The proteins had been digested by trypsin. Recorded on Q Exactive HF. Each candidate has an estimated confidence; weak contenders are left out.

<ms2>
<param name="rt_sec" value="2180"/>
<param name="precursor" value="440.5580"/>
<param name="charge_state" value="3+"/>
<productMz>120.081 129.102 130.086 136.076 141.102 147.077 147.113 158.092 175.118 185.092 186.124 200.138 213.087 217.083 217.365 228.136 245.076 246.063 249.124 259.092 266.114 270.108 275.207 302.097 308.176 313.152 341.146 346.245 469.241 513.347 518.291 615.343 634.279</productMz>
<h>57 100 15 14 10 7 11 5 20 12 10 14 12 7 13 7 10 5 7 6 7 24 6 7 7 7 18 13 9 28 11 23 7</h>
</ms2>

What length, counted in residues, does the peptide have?
Peptide length = 13 residues.

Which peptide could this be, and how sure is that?
- GKDEGFAPGDAKK 99%

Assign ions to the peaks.
120.081: F immonium
129.102: y1-H2O
130.086: y1-NH3
147.113: y1
186.124: b2
270.108: int. PGD
275.207: y2
302.097: int. DEG
308.176: y6^2
341.146: int. APGD
346.245: y3
469.241: int. PGDAK
518.291: y5
615.343: y6
634.279: b6

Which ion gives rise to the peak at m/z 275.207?
You are looking at y2 at m/z 275.207, which corresponds to the last 2 residues (KK), charge 1+.

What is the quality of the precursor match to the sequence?
The computed m/z is 440.5579; the error is therefore +0.3 ppm.

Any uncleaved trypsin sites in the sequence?
The chain stayed uncut after K2 and K12, which makes 2.